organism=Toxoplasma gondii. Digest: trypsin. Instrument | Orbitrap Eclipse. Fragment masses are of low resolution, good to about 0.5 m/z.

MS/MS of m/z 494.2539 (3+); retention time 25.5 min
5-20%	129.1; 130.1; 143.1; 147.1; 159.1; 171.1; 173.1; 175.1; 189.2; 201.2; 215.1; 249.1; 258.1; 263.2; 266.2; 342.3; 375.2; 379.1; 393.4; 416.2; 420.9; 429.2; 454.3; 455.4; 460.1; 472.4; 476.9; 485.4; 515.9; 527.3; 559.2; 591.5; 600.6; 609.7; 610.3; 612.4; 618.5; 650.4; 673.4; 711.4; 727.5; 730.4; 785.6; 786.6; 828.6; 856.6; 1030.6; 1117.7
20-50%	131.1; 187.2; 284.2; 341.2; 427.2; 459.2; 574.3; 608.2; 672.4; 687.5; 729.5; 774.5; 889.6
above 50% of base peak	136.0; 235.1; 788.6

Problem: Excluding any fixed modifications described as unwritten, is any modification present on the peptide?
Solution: Yes, it has oxidation on M9.

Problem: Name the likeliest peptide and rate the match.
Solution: VYTSSSAIM[Oxidation]QIHK
Estimated confidence: confident, 99%

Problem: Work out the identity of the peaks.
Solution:
y1-H2O	129.1
imm. Y	136.0
y1	147.1
a2	235.1
b2	263.2
y2-H2O	266.2
y2	284.2
y6^2	393.4
y7^2	429.2
y8^2	472.4
y9^2	515.9
y10^2	559.2
y11^2	609.7
y5	672.4
y6	785.6
y6 13C	786.6
y7	856.6
y9	1030.6
y10	1117.7

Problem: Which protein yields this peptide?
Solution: Transmembrane protein (TGME49_308970, A0A125YT37), residues 273 to 285.

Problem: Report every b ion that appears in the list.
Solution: b2.

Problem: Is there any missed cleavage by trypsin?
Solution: No site was missed.